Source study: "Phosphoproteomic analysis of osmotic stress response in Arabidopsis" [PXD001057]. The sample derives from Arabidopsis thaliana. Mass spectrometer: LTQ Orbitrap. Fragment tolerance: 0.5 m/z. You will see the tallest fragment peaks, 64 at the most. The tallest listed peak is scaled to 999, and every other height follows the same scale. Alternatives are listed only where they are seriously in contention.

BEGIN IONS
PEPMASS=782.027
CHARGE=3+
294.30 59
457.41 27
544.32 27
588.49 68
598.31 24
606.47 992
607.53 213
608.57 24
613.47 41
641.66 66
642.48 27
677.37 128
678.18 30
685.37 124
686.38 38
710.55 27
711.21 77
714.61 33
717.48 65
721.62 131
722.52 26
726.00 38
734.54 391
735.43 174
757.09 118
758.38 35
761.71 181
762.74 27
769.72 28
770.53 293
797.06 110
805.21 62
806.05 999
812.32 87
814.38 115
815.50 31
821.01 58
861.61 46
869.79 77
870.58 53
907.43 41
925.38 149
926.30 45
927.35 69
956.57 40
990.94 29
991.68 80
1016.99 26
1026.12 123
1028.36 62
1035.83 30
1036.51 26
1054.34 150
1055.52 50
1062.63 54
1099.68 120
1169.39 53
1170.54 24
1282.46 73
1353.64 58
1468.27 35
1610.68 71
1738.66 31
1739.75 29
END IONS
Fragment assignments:
294.30 y2
606.47 y6
734.54 y7
805.21 y8
991.68 y10
1062.63 y11
710.55 y14^2
598.31 b5
711.21 b6
812.32 b7
925.38 b8
1054.34 b9
1169.39 b10
1282.46 b11
1353.64 b12
677.37 b12^2
770.53 b14^2
1610.68 b15
806.05 b15^2
1738.66 b16
1026.12 b20^2
1099.68 b21^2
613.47 b6-H3PO4
907.43 b8-H2O
956.57 b9-H3PO4
1036.51 b9-H2O
726.00 b13-H2O^2
721.62 b14-H3PO4^2
757.09 b15-H3PO4^2
797.06 b15-H2O^2
821.01 b16-H3PO4^2
1016.99 b20-H2O^2
761.71 b14-H2O^2 or b14-NH3^2
607.53 y6 isotope
735.43 y7 isotope
926.30 b8 isotope
1055.52 b9 isotope
1170.54 b10 isotope
1739.75 b16 isotope
Peptide call: TS[Phospho]NSQLTLEDIADAAQPSGAFK (0.45); alternatively TSNS[Phospho]QLTLEDIADAAQPSGAFK (0.45); alternatively T[Phospho]SNSQLTLEDIADAAQPSGAFK (0.05)
The site of the modification is ambiguous.